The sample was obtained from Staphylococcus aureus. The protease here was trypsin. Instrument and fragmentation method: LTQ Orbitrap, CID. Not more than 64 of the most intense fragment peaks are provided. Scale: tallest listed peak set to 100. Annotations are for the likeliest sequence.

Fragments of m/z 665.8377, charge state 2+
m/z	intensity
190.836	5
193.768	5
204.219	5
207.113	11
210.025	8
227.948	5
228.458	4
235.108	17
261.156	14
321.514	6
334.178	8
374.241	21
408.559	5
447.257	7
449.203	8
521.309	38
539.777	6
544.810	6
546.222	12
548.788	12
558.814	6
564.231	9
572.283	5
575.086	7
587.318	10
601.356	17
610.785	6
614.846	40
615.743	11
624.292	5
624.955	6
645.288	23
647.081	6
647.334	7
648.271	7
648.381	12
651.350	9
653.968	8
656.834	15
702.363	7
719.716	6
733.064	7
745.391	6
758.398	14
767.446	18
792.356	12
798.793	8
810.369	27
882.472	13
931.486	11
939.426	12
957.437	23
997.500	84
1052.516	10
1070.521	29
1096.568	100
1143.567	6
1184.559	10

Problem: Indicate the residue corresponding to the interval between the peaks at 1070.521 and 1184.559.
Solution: The interval measures 114.038 and matches asparagine (N), residue mass 114.043.

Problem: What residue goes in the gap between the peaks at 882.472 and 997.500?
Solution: They sit 115.028 apart, and that matches aspartate (D) (residue mass 115.027).

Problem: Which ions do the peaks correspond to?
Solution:
261.156  y2 +NK
374.241  y3 +I
521.309  y4 +F
767.446  y6 +VF
882.472  y7 +D
997.500  y8 +D
1096.568  y9 +V
548.788  y9(2+)
235.108  b2 +SF
334.178  b3 +V
449.203  b4 +D
564.231  b5 +D
810.369  b7 +VF
957.437  b8 +F
1070.521  b9 +I
1184.559  b10 +N
651.350  y5-NH3
539.777  y9-H2O(2+)
546.222  b5-H2O
645.288  b6-H2O
792.356  b7-H2O
939.426  b8-H2O
1052.516  b9-H2O
207.113  a2
656.834  precursor-H2O(2+)

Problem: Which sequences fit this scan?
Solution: SFVDDVFFINK
Chance of being right: 0.99

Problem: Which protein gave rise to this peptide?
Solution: Ribulose-5-phosphate reductase (gutB_5, A0A0D1EYX3), residues 206 to 216 (not unique: other genes encoding it, 4).